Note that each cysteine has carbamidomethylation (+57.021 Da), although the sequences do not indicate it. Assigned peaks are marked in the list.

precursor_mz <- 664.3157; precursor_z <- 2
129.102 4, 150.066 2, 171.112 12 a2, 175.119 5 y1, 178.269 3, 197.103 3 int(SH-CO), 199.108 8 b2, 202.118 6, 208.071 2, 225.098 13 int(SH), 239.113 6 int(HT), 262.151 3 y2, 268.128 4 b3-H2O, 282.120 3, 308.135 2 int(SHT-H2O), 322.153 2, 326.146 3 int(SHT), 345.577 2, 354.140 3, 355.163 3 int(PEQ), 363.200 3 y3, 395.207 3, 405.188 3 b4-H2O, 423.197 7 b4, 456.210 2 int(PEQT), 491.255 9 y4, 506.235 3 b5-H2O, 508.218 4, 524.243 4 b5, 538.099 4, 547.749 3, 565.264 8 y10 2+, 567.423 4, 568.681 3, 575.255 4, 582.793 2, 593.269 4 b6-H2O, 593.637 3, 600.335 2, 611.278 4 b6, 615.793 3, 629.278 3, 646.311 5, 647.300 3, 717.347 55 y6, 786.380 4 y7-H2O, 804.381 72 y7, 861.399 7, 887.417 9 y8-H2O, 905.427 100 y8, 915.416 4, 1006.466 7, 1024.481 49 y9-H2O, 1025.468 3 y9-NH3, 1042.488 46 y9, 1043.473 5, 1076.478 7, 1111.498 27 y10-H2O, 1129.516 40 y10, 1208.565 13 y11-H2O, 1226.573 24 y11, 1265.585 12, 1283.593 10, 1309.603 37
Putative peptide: TPSHTSPEQTSR 0.99
Molecular formula: C53H86N18O22
Monoisotopic mass: 1326.6164 Da
Mass error: +0.3 ppm
Intensity explained: 77%
Cleavages seen: 10 of 11
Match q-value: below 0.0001
From protein: Uncharacterized protein (g.24196, A0A1B6ELI4)
Neutral mass: 1326.617 Da
Order not fixed by the main ion series: P7-E8

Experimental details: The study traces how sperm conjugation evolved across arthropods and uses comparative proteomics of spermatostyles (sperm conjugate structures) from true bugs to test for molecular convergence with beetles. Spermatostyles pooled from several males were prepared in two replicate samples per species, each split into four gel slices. Recorded for this sample: organism: Cuerna striata; material: spermatostyles (pooled from several males); extract: SDS-PAGE gel slice, in-gel tryptic digest; fraction: gel slice 2. The digesting enzyme was trypsin. These spectra were measured on Orbitrap Fusion Lumos.